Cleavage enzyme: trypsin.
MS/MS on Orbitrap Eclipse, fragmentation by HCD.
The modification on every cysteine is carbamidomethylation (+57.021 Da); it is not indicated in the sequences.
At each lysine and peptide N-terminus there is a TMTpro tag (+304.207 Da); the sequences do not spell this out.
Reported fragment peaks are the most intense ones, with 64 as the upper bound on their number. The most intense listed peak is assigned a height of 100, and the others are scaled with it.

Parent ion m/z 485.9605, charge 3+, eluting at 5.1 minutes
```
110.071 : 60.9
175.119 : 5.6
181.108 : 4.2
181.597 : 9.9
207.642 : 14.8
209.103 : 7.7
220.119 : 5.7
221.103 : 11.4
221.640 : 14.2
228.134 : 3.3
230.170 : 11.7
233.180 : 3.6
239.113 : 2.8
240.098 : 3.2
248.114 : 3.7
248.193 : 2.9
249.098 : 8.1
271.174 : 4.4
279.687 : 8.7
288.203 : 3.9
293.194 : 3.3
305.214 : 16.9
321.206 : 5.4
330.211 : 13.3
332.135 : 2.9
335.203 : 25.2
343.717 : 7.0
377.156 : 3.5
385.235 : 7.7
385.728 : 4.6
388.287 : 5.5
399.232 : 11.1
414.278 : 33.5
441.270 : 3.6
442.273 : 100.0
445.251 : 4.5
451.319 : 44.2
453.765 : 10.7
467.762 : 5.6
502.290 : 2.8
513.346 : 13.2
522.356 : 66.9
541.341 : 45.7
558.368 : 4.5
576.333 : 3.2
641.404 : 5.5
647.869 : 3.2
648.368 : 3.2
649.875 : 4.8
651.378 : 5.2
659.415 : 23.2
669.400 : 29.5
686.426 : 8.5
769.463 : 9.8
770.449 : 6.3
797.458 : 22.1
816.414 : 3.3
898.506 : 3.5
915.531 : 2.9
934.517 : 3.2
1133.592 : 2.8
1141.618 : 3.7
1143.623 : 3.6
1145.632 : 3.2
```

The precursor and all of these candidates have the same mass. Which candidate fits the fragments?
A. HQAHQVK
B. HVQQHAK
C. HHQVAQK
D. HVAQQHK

B. Compare the matched b and y ions: 3 for A, 15 for B, 3 for C and 6 for D.

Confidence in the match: 98%
Peak annotations: 451.319 is y1 +K | 522.356 is y2 +A | 659.415 is y3 +H | 330.211 is y3++ | 915.531 is y5 +QQ | 442.273 is b1 +H | 221.640 is b1++ | 541.341 is b2 +V | 271.174 is b2++ | 669.400 is b3 +Q | 335.203 is b3++ | 797.458 is b4 +Q | 399.232 is b4++ | 934.517 is b5 +H | 467.762 is b5++ | 769.463 is y4-H2O | 770.449 is y4-NH3 | 385.728 is y4-NH3++ | 898.506 is y5-NH3 | 414.278 is a1 | 513.346 is a2 | 641.404 is a3 | 181.108 is int. HA-CO | 209.103 is int. HA | 228.134 is int. VQ | 110.071 is H immonium | 305.214 is whole tag